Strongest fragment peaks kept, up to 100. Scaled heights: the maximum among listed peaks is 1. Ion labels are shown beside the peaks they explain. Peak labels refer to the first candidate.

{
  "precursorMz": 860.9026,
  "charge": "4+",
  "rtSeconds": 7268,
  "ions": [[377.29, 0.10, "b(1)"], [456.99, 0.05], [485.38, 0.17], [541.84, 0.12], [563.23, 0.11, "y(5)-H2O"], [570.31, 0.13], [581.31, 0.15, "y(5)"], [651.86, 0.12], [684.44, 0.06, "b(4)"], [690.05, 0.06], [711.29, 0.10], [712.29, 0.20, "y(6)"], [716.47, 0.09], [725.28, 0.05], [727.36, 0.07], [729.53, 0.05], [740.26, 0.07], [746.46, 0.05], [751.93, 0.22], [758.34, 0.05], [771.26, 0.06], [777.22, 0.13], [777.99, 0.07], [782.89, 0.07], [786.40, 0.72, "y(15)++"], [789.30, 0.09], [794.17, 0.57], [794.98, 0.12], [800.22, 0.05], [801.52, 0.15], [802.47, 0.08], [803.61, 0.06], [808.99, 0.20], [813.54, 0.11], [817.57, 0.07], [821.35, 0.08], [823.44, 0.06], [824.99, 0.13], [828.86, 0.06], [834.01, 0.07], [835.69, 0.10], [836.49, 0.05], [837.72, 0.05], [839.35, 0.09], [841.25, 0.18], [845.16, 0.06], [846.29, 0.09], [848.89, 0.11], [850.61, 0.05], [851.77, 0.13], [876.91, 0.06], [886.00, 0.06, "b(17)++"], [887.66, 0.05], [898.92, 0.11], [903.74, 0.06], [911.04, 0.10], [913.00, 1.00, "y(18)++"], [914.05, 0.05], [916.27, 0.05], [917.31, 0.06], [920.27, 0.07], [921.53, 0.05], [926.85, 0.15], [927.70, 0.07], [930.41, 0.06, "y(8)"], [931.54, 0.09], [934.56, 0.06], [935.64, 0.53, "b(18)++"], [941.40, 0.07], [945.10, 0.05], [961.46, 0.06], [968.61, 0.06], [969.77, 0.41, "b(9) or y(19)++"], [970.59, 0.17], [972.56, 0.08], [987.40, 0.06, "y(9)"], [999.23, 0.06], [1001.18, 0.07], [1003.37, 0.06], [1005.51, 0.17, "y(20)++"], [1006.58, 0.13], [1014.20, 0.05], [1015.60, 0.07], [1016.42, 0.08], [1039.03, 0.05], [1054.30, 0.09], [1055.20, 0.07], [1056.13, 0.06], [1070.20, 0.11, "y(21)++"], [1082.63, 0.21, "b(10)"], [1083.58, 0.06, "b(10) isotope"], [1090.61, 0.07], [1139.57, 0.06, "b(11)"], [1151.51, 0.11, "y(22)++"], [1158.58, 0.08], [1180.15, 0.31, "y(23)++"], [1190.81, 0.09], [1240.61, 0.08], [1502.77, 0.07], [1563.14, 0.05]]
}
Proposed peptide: (tmt)-FPPLGGGGGIGYEANPGVPPATMSGSMMGSDM(ox)R, 85%
Elemental formula: C144[13C]4H231N38[15N]O47S4
Precursor mass error: -1.7 ppm
Matched intensity: 38%
Observed mass: 3439.581 Da

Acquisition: The analysed material came from Homo sapiens. Recorded for this sample: fraction: 18. The protein sample was treated with trypsin for digestion. The measurements used Orbitrap Fusion Lumos as the mass spectrometer and CID for fragmentation. MS2 resolution: low (0.5 m/z tolerance).